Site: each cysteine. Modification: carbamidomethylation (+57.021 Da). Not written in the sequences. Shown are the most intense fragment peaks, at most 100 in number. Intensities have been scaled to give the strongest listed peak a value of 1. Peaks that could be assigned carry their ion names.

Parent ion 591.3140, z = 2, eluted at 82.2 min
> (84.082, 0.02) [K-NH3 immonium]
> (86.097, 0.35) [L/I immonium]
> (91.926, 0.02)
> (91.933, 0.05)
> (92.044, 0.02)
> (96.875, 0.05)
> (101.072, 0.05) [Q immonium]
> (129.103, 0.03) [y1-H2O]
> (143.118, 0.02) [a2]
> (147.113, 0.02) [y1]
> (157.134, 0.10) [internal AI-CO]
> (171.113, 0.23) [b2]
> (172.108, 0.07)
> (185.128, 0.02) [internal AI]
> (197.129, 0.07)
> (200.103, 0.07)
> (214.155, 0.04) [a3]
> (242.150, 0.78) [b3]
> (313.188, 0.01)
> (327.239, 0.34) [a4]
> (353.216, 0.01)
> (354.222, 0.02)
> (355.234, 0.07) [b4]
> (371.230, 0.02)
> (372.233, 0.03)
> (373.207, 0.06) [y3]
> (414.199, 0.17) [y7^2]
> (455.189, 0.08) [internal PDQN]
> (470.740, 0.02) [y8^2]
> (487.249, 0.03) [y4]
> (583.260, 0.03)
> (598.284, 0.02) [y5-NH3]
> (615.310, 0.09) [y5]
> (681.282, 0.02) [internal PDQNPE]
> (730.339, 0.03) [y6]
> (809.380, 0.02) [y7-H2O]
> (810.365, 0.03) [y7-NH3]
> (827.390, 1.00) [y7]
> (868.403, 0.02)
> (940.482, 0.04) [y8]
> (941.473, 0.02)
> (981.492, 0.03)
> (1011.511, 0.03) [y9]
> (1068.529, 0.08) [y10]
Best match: IGAIPDQNPEK
Reliability: 0.99
PTMs: none | Theoretical neutral mass: 1180.6088 Da | Share of listed intensity explained: 88% | Cleavages seen: 9 of 10 | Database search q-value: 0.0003

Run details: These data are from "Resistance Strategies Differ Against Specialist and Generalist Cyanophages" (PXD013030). Experimental condition: organism: Synechococcus; treatment: cyanophage infection. Protein digestion was performed with trypsin. MS instrument: Q Exactive | fragmentation: HCD.